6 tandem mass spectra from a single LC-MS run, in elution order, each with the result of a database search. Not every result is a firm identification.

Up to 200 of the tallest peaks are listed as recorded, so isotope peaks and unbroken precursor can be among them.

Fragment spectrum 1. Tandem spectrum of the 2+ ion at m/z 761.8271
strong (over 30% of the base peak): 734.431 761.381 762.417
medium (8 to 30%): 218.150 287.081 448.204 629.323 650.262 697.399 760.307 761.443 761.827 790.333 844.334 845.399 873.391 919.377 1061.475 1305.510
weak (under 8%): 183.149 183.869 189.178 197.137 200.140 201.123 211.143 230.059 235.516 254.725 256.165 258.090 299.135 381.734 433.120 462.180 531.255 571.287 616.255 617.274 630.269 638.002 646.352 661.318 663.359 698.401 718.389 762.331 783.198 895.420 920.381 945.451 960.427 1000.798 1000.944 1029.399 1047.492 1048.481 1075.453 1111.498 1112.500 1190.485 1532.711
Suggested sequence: unidentified

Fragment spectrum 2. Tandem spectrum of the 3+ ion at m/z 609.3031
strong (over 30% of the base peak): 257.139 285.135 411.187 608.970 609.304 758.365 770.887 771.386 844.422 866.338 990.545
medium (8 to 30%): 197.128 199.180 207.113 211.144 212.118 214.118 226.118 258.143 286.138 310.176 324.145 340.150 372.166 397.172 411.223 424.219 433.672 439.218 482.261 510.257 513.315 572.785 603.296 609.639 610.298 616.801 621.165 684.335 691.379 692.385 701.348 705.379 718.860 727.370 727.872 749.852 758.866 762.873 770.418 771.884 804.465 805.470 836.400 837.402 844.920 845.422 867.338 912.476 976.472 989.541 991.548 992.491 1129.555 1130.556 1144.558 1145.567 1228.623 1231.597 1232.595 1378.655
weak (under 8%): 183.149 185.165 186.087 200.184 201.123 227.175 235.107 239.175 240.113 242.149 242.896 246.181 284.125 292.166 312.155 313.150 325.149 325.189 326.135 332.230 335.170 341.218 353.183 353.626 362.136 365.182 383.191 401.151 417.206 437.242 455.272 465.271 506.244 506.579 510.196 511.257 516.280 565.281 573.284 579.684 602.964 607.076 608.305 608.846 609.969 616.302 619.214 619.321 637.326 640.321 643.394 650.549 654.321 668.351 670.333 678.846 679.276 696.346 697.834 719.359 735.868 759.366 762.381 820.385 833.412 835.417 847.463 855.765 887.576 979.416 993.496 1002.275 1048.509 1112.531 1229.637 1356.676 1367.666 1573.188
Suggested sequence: HFSPQVHRPEWNYK as its M+1 isotope (0.99)
Molecular formula: C85H117N25O21
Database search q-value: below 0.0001
Residues the ladder does not order: P9-W11, Y13-K14
Ions assigned:
* 257.139 = a2
* 258.143 = a2 13C
* 285.135 = b2
* 286.138 = b2 13C
* 292.166 = y2-H2O
* 310.176 = y2
* 313.150 = int SPQ
* 325.189 = int PQV
* 372.166 = b3
* 417.206 = b7++
* 424.219 = y3
* 565.281 = y8++
* 602.964 = parent-H2O+++
* 603.296 = parent-NH3+++
* 608.970 = parent+++
* 609.304 = parent+++ 13C
* 609.639 = parent+++ 13C2
* 609.969 = parent+++ 13C3
* 668.351 = a6
* 670.333 = y10-NH3++
* 678.846 = y10++
* 696.346 = b6
* 701.348 = b11++
* 718.860 = y11-NH3++
* 719.359 = y11-NH3++ 13C
* 727.370 = y11++
* 727.872 = y11++ 13C
* 749.852 = b12-NH3++
* 758.365 = b12++
* 758.866 = b12++ 13C
* 759.366 = b12++ 13C2
* 770.887 = y12++
* 771.386 = y12++ 13C
* 771.884 = y12++ 13C2
* 833.412 = b7
* 835.417 = y13-H2O++
* 836.400 = y6
* 837.402 = y6 13C
* 844.422 = y13++
* 844.920 = y13++ 13C
* 845.422 = y13++ 13C2
* 992.491 = y7
* 993.496 = y7 13C
* 1112.531 = y8-NH3
* 1129.555 = y8
* 1130.556 = y8 13C
* 1228.623 = y9
* 1229.637 = y9 13C
* 1356.676 = y10

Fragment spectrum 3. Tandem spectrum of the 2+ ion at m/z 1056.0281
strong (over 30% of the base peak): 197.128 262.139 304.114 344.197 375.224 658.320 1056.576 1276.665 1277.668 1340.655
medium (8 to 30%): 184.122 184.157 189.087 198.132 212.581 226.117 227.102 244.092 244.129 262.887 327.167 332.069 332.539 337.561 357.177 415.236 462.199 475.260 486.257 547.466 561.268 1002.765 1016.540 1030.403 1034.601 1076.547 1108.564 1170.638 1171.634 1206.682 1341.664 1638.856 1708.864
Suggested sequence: PVFANELPAHQGM(+15.99)QSLIDK (0.90)
Molecular formula: C93H147N25O29S
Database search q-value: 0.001
Peptide ends: one end was not made by the enzyme
Residues the ladder does not order: P1-V2, N5-E6, P8-H10, Q11-L16, D18-K19
Ions assigned:
* 197.128 = b2
* 198.132 = b2 13C
* 244.129 = y2-H2O
* 262.139 = y2
* 344.197 = b3
* 357.177 = int NEL
* 375.224 = y3
* 415.236 = b4
* 462.199 = int FANE
* 658.320 = b6
* 1076.547 = b10
* 1276.665 = y12-CH4SO
* 1277.668 = y12-CH4SO 13C
* 1340.655 = y12
* 1341.664 = y12 13C

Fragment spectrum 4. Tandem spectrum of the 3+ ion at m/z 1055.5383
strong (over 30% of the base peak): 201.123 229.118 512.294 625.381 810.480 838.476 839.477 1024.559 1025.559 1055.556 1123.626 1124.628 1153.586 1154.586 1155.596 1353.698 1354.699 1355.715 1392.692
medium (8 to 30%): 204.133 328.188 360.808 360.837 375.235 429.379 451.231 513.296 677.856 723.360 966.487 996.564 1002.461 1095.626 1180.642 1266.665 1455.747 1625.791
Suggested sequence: VARPDLSVWVGTGDGDALSIGGNHYIHTVR as its M+2 isotope (0.80) or VARPDLSVWVGTGDGDALSIGGN(+0.98)HYIHTVR as its M+1 isotope (0.05)
Ions assigned for the first candidate:
* 201.123 = int LS
* 229.118 = int DL
* 375.235 = y3
* 512.294 = y4
* 513.296 = y4 13C
* 625.381 = y5
* 810.480 = a8
* 838.476 = b8
* 839.477 = b8 13C
* 996.564 = a9
* 1024.559 = b9
* 1025.559 = b9 13C
* 1095.626 = a10
* 1123.626 = b10
* 1124.628 = b10 13C
* 1153.586 = y10
* 1154.586 = y10 13C
* 1155.596 = y10 13C2
* 1180.642 = b11
* 1266.665 = y11
* 1353.698 = y12
* 1354.699 = y12 13C
* 1625.791 = b16

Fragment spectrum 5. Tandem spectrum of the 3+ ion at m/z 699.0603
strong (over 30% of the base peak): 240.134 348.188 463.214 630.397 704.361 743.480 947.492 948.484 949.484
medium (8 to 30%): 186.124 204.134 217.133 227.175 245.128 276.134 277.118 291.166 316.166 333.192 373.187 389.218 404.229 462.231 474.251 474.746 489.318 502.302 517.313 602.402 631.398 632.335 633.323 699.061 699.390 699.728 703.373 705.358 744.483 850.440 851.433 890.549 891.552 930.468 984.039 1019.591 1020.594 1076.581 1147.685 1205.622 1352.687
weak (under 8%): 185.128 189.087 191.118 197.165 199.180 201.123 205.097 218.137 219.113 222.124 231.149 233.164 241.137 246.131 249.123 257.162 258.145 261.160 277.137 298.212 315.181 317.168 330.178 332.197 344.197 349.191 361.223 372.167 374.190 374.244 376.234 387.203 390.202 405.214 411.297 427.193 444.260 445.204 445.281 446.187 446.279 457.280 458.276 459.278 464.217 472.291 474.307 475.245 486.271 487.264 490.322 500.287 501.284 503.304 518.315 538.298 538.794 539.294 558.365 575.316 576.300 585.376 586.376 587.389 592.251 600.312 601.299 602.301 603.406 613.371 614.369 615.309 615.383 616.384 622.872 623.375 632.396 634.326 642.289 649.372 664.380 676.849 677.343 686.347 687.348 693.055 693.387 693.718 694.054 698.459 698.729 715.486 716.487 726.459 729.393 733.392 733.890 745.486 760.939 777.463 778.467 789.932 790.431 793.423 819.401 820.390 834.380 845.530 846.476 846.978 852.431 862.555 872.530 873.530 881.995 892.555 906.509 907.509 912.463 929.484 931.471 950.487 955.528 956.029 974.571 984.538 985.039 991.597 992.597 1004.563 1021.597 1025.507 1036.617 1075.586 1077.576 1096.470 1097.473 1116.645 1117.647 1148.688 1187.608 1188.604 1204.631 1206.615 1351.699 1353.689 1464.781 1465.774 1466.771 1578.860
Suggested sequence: KGFALLLFEKPFAGIN(+0.98)GSGK (0.95)
Molecular formula: C100H155N23O26
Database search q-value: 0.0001
Residues the ladder does not order: G19-K20
Ions assigned:
* 185.128 = int AL
* 186.124 = b2
* 191.118 = int FA-CO
* 199.180 = int LL-CO
* 204.134 = y2
* 205.097 = int GF
* 217.133 = int PF-CO
* 218.137 = int PF-CO 13C
* 219.113 = int FA
* 227.175 = int LL
* 233.164 = int LF-CO
* 240.134 = int EK-H2O
* 241.137 = int EK-H2O 13C
* 245.128 = int PF
* 246.131 = int PF 13C
* 249.123 = int FE-CO
* 258.145 = int EK
* 261.160 = int LF
* 276.134 = int GFA
* 277.118 = int FE
* 277.137 = int GFA 13C
* 291.166 = y3
* 298.212 = int ALL
* 315.181 = b3-H2O
* 316.166 = b3-NH3
* 317.168 = b3-NH3 13C
* 330.178 = y4-H2O
* 332.197 = int FAL
* 333.192 = b3
* 348.188 = y4
* 349.191 = y4 13C
* 373.187 = int PFAG
* 374.190 = int PFAG 13C
* 374.244 = int LLF
* 376.234 = a4
* 387.203 = b4-NH3
* 389.218 = int GFAL
* 390.202 = int LFE
* 404.229 = b4
* 405.214 = int FEK
* 411.297 = int ALLL
* 444.260 = int KPFA
* 445.204 = y5-H2O
* 445.281 = int FALL
* 446.187 = y5-NH3
* 463.214 = y5
* 464.217 = y5 13C
* 474.746 = y10++
* 475.245 = y10++ 13C
* 486.271 = int PFAGI
* 489.318 = a5
* 490.322 = a5 13C
* 500.287 = b5-NH3
* 517.313 = b5
* 518.315 = b5 13C
* 538.794 = y11++
* 539.294 = y11++ 13C
* 576.300 = y6
* 601.299 = int PFAGIN(+0.98)
* 602.301 = int PFAGIN(+0.98) 13C
* 602.402 = a6
* 603.406 = a6 13C
* 613.371 = b6-NH3
* 614.369 = b11-NH3++
* 615.309 = y7-H2O
* 622.872 = b11++
* 623.375 = b11++ 13C
* 630.397 = b6
* 631.398 = b6 13C
* 632.396 = b6 13C2
* 633.323 = y7
* 634.326 = y7 13C
* 676.849 = y13++
* 686.347 = y8-H2O
* 687.348 = y8-H2O 13C
* 693.055 = parent-H2O+++
* 693.387 = parent-NH3+++
* 693.718 = parent-NH3+++ 13C
* 694.054 = parent-NH3+++ 13C2
* 699.061 = parent+++
* 699.390 = parent+++ 13C
* 699.728 = parent+++ 13C2
* 704.361 = y8
* 705.358 = y8 13C
* 715.486 = a7
* 716.487 = a7 13C
* 726.459 = b7-NH3
* 733.392 = y14++
* 733.890 = y14++ 13C
* 743.480 = b7
* 744.483 = b7 13C
* 745.486 = b7 13C2
* 789.932 = y15++
* 790.431 = y15++ 13C
* 846.476 = y16++
* 846.978 = y16++ 13C
* 851.433 = y9
* 852.431 = y9 13C
* 862.555 = a8
* 872.530 = b8-H2O
* 873.530 = b8-H2O 13C
* 881.995 = y17++
* 890.549 = b8
* 891.552 = b8 13C
* 892.555 = b8 13C2
* 930.468 = y10-H2O
* 931.471 = y10-H2O 13C
* 948.484 = y10
* 949.484 = y10 13C
* 950.487 = y10 13C2
* 955.528 = y18++
* 956.029 = y18++ 13C
* 984.039 = y19++
* 984.538 = y19++ 13C
* 985.039 = y19++ 13C2
* 991.597 = a9
* 992.597 = a9 13C
* 1019.591 = b9
* 1020.594 = b9 13C
* 1021.597 = b9 13C2
* 1076.581 = y11
* 1077.576 = y11 13C
* 1147.685 = b10
* 1148.688 = b10 13C
* 1187.608 = y12-H2O
* 1188.604 = y12-H2O 13C
* 1205.622 = y12
* 1206.615 = y12 13C
* 1352.687 = y13
* 1353.689 = y13 13C
* 1465.774 = y14
* 1466.771 = y14 13C
* 1578.860 = y15

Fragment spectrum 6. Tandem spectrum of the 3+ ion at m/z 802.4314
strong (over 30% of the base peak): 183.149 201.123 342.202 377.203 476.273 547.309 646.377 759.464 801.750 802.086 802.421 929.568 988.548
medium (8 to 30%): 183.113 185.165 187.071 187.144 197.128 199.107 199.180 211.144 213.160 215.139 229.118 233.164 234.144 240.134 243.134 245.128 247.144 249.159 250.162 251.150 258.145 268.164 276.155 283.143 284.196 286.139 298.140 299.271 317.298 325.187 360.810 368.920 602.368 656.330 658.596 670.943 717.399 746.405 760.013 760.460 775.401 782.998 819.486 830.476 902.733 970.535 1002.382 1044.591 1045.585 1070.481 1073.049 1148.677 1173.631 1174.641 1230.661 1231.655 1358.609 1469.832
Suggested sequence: KVFAGVDLSAWGEDGLLVAVTEK as its M+1 isotope (0.99)
Molecular formula: C110H174N26O34
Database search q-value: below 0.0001
Residues the ladder does not order: K1-V6, S9-A10, G15-L16, E22-K23
Ions assigned:
* 211.144 = b2-NH3
* 258.145 = y2-H2O
* 276.155 = y2
* 284.196 = int GLL
* 286.139 = int DGL
* 377.203 = y3
* 476.273 = y4
* 547.309 = y5
* 602.368 = b6
* 646.377 = y6
* 717.399 = b7
* 759.464 = y7
* 830.476 = b8
* 929.568 = y9
* 970.535 = b10-H2O
* 988.548 = b10
* 1044.591 = y10
* 1173.631 = y11
* 1174.641 = y11 13C
* 1230.661 = y12
* 1231.655 = y12 13C

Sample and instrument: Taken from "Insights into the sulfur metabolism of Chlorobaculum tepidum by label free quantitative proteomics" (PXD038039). Sample source (organism): Chlorobaculum tepidum TLS. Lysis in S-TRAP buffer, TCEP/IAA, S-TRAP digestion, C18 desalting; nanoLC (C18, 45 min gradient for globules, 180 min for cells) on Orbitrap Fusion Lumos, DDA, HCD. The sample: material: whole cell lysate; time: 20 hours post incubation. Enzyme used for proteolysis: trypsin. Fragmentation: HCD.